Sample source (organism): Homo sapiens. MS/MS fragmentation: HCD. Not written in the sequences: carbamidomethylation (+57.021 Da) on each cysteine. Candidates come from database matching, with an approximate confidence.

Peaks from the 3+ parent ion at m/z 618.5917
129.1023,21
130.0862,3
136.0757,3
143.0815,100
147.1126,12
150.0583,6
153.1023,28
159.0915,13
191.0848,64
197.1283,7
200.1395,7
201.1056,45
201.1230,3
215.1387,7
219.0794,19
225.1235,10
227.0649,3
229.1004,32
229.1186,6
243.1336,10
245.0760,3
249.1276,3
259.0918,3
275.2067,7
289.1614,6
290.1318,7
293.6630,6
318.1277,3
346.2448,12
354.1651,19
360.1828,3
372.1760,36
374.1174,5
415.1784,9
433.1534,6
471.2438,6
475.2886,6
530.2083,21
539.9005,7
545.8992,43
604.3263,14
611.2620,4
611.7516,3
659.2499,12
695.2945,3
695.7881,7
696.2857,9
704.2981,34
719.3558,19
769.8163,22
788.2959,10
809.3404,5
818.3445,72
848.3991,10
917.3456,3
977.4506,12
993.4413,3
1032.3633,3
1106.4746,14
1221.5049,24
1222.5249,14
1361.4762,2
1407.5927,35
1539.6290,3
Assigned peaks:
| m/z | ion |
|---|---|
| 129.1023 | y1-H2O |
| 130.0862 | y1-NH3 |
| 147.1126 | y1 |
| 159.0915 | immonium W |
| 191.0848 | a2 |
| 200.1395 | int AK |
| 201.1056 | int MP-CO |
| 219.0794 | b2 |
| 227.0649 | int DE-H2O |
| 229.1004 | int MP |
| 245.0760 | int DE |
| 259.0918 | int EE |
| 275.2067 | y2 |
| 290.1318 | int MW-CO |
| 293.6630 | y5-H2O²⁺ |
| 318.1277 | int MW |
| 346.2448 | y3 |
| 360.1828 | y6²⁺ |
| 374.1174 | int DEE |
| 415.1784 | int PMW |
| 433.1534 | int MWD |
| 475.2886 | y4 |
| 530.2083 | int PMWD |
| 545.8992 | y13³⁺ |
| 604.3263 | y5 |
| 611.2620 | y10²⁺ |
| 659.2499 | int PMWDE |
| 695.2945 | y11-H2O²⁺ |
| 695.7881 | y11-NH3²⁺ |
| 696.2857 | y11-NH3²⁺+i |
| 704.2981 | y11²⁺ |
| 719.3558 | y6 |
| 769.8163 | y12²⁺ |
| 788.2959 | int PMWDEE |
| 809.3404 | y13-H2O²⁺ |
| 818.3445 | y13²⁺ |
| 848.3991 | y7 |
| 977.4506 | y8 |
| 1106.4746 | y9 |
| 1221.5049 | y10 |
| 1361.4762 | b11-H2O |
| 1407.5927 | y11 |
Peptide matches:
  SMPMWDEEEDEEAKK (confidence 0.99)
Modified residues: none
Error: +2.0 ppm
Matched intensity: 70%
Backbone bonds with an ion: 13 of 14
Protein: Filamin-A (FLNA, P21333)
Residues: 151-165
Species: Homo sapiens
Residues whose order the peaks leave open: S1-M2